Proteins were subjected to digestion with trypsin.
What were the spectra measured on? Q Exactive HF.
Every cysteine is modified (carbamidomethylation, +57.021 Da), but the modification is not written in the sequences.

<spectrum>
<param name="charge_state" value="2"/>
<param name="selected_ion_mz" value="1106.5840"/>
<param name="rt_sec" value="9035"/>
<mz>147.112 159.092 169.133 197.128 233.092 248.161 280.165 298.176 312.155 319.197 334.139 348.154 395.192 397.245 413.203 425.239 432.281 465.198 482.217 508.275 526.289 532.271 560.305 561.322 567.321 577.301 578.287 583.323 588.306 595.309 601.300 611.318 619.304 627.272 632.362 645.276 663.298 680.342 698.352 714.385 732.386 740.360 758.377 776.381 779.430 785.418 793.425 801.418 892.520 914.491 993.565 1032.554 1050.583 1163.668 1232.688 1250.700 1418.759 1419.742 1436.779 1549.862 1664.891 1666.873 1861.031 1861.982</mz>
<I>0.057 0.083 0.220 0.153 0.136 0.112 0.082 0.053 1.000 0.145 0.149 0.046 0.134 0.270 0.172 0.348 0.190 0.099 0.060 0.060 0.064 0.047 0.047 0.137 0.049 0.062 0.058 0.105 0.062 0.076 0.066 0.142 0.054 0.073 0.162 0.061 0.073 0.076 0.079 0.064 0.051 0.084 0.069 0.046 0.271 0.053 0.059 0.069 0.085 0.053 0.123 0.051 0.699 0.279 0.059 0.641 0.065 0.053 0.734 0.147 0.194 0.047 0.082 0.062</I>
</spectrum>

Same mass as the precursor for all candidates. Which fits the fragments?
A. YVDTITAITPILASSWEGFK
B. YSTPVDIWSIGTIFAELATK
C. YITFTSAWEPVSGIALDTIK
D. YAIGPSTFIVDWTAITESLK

B fits best. Count of matched b and y ions: 2 for A, 17 for B, 1 for C and 1 for D.

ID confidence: 99%
Fragment ions: [(312.155, "int(PVD)"), (1436.779, "y13"), (1050.583, "y10"), (1250.700, "y12"), (425.239, "int(PVDI)"), (1163.668, "y11"), (779.430, "y7"), (169.133, "int(PV-CO)"), (1664.891, "y15"), (432.281, "y4"), (413.203, "int(TPVD)"), (632.362, "y6"), (197.128, "int(PV)"), (334.139, "b3-H2O"), (1549.862, "y14"), (319.197, "y3"), (611.318, "int(PVDIW)"), (561.322, "y5"), (233.092, "b2-H2O"), (993.565, "y9"), (248.161, "y2"), (892.520, "y8"), (159.092, "imm. W"), (280.165, "int(TPV-H2O)"), (698.352, "int(PVDIWS)"), (663.298, "b6"), (758.377, "b7-H2O"), (1418.759, "y13-H2O"), (1232.688, "y12-H2O"), (147.112, "y1"), (1419.742, "y13-NH3"), (298.176, "int(TPV)"), (348.154, "int(FAE)"), (776.381, "b7")]